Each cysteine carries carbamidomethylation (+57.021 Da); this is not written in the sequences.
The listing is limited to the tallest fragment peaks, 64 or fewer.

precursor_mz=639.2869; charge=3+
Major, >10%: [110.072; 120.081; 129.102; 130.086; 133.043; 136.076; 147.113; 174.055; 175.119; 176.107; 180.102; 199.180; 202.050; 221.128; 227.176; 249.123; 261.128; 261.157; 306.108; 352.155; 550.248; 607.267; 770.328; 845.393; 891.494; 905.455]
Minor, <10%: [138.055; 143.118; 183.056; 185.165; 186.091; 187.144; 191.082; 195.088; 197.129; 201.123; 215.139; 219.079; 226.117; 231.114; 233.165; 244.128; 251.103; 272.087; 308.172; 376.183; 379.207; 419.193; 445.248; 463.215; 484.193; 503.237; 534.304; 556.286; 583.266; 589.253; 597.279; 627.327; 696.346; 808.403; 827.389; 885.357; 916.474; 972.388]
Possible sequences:
#1 FTIGHAW[+31.9898]VSDYGSSDNK (probable, 90%)
Modified residues: dioxidation on W7
Elemental formula: C84H118N22O30
Calculated monoisotopic mass: 1914.8384 Da
Precursor mass error: +0.2 ppm
Intensity explained: 60%
Bond coverage: 13 of 16
Neutral mass: 1914.839 Da
Residues the ladder does not order: F1-T2, I3-H5
Explained peaks: imm H = 110.072; imm F = 120.081; y1-H2O = 129.102; y1-NH3 = 130.086; imm Y = 136.076; y1 = 147.113; internal TI-CO = 187.144; internal GH = 195.088; internal TI-H2O = 197.129; internal TI = 215.139; a2 = 221.128; b2-H2O = 231.114; y2-NH3 = 244.128; b2 = 249.123; y2 = 261.157; internal IGH = 308.172; y3 = 376.183; internal IGHA = 379.207; y4 = 463.215; internal GHAW[+31.9898] = 484.193; y5 = 550.248; b5 = 556.286; y6-H2O = 589.253; y6 = 607.267; b6 = 627.327; y7 = 770.328; b7-H2O = 827.389; b7 = 845.393; y8 = 885.357; y9 = 972.388

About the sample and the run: The study covers Spodoptera frugiperda and Trichoplusia ni. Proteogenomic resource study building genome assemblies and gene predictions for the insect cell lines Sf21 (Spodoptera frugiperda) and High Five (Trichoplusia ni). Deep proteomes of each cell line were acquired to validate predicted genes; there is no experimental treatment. The peptides come from proteins digested with trypsin. The peak lists were processed by MaxQuant, which moves fragments of known charge to their 1+ m/z.